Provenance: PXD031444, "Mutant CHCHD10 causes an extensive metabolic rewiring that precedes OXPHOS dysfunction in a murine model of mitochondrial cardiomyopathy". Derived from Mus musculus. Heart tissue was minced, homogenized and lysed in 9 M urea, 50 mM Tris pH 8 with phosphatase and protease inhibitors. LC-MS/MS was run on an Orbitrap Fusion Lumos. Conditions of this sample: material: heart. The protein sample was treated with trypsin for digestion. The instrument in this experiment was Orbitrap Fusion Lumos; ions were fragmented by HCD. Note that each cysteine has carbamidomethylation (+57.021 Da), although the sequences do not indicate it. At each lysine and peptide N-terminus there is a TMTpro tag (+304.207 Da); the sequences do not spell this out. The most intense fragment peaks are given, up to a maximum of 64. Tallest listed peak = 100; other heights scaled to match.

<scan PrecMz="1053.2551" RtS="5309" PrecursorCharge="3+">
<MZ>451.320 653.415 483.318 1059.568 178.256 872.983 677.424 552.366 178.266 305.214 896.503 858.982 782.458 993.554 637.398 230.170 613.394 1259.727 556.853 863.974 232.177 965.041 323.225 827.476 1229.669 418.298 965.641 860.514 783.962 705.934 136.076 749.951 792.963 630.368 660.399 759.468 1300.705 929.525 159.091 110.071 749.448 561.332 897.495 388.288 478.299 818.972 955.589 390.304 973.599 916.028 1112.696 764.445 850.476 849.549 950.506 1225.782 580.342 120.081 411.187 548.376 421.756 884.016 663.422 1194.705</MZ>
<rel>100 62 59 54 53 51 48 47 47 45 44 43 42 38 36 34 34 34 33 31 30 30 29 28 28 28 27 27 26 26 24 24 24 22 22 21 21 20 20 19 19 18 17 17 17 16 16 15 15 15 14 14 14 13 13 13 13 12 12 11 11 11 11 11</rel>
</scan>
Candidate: IKDFLQGSSCIAGIYNETTK
Estimated probability: 99%
Chemical formula: C122[13C]21H232N28[15N]6O42S; Precursor error: +3.9 ppm; Backbone bonds with an ion: 18 of 19; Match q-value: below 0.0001; Protein: Desmoplakin (Dsp, E9Q557); Organism: Mus musculus; Order taken from the database: K2-D3
Fragment matches: immonium F at 120.08 | immonium Y at 136.08 | intact tag at 305.21 | a1 at 390.30 | b1 at 418.30 | y1 at 451.32 | b3^2 at 483.32 | y2 at 552.37 | b4^2 at 556.85 | b5^2 at 613.39 | y3 at 653.42 | b6^2 at 677.42 | b7^2 at 705.93 | b8^2 at 749.45 | b8^2+i at 749.95 | y4-H2O at 764.45 | y4 at 782.46 | b9-H2O^2 at 783.96 | b9^2 at 792.96 | b10-H2O^2 at 863.97 | b10^2 at 872.98 | y5 at 896.50 | b11^2 at 929.53 | b12^2 at 965.04 | b13^2 at 993.55 | y6 at 1059.57 | b4 at 1112.70 | b5 at 1225.78 | y8 at 1229.67 | y9 at 1300.71